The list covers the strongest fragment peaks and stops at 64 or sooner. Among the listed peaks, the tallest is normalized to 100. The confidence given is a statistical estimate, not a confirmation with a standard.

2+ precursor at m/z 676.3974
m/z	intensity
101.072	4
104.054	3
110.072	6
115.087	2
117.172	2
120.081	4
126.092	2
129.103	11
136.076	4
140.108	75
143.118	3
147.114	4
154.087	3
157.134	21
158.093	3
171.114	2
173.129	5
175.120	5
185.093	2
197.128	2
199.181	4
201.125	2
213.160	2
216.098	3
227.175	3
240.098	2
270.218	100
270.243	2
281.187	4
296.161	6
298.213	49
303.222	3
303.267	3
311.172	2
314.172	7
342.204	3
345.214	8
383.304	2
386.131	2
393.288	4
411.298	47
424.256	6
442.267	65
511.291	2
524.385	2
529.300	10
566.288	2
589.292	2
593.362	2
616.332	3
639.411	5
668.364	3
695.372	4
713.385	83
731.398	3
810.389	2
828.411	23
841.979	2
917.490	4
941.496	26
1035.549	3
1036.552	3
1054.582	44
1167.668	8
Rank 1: K(prop)LLLDPSSPPTK
Conf.: 90%
Other candidates: none found
Modifications: propionylation on K1
Calculated monoisotopic mass: 1350.7759 Da
Precursor mass error: +3.2 ppm
Protein: Ragulator complex protein LAMTOR1 (LAMTOR1, Q6IAA8)
Precursor neutral mass: 1350.780 Da
Stretches of unproven order: P10-T11
Peak annotations: 270.218 a2; 713.385 y7; 442.267 y4; 298.213 b2; 411.298 b3; 1054.582 y10; 941.496 y9; 828.411 y8; 157.134 a1; 129.103 y1-H2O; 529.300 y5; 345.214 y3; 1167.668 y11; 296.161 internal-PPT; 424.256 y4-H2O; 639.411 b5; 695.372 y7-H2O; 281.187 b2-NH3; 147.114 y1; 199.181 internal-LL-CO; 393.288 b3-H2O; 227.175 internal-LL; 616.332 y6; 342.204 internal-LLD; 383.304 a3; 511.291 y5-H2O; 185.093 internal-PS; 524.385 b4

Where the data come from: This sample is of Homo sapiens origin. The sample: strain: U2OS; material: cells (histone gel bands from total extract). Proteins were proteolysed with trypsin. Instrument = Q Exactive HF; fragmentation = HCD.